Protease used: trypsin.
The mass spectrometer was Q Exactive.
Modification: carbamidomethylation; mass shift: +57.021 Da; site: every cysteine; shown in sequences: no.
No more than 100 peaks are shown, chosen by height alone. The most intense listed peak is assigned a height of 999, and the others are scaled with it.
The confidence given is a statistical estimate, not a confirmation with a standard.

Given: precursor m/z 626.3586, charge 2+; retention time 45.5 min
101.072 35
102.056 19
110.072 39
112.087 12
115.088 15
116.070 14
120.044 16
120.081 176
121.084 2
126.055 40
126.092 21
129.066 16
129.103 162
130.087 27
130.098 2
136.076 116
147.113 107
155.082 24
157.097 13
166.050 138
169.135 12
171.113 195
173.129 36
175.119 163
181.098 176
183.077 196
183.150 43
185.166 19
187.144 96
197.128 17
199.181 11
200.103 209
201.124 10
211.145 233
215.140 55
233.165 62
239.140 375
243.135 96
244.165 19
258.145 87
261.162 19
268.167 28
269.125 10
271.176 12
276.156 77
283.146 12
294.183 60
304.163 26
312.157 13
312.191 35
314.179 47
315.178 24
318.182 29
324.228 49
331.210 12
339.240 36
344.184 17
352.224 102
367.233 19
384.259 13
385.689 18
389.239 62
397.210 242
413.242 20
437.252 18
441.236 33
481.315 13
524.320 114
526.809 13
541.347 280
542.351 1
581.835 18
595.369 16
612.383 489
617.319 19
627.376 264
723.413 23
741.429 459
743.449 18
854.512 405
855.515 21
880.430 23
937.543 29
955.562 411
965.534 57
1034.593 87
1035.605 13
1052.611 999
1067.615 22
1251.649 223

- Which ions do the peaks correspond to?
  1052.611 y10; 612.383 y6; 741.429 y7; 955.562 y9; 854.512 y8; 541.347 y5; 211.145 int PL; 200.103 b2; 183.077 b2-NH3; 171.113 int LG; 175.119 y1; 129.103 int GV-CO; 524.320 y5-NH3; 243.135 int LE; 187.144 int TL-CO; 1034.593 y10-H2O; 294.183 int PTL-H2O; 215.140 int TL; 183.150 int PL-CO; 101.072 Q immonium; 312.191 int PTL; 441.236 int PTLE; 937.543 y9-H2O; 268.167 int PLG; 723.413 y7-H2O; 855.515 y8 isotope; 102.056 E immonium; 367.233 int PLGV; 581.835 y11-H2O(2+); 344.184 int TLE; 197.128 int TL-H2O; 157.097 int GV; 1035.605 y10-H2O isotope; 526.809 y10(2+); 331.210 y3; 112.087 R-NH3 immonium; 542.351 y5 isotope

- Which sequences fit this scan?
  * AQPTLEAPLGVR (99%)

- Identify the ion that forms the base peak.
  m/z 1052.611 is identified as y10, representing the last 10 residues (PTLEAPLGVR), charge 1+.

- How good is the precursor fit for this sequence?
  Since the calculated m/z is 626.3564, the error works out to +3.5 ppm.

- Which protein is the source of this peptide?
  Lipoprotein (FUT82_00660, A0AAE6IR85, Treponema phagedenis), residues 33 to 44.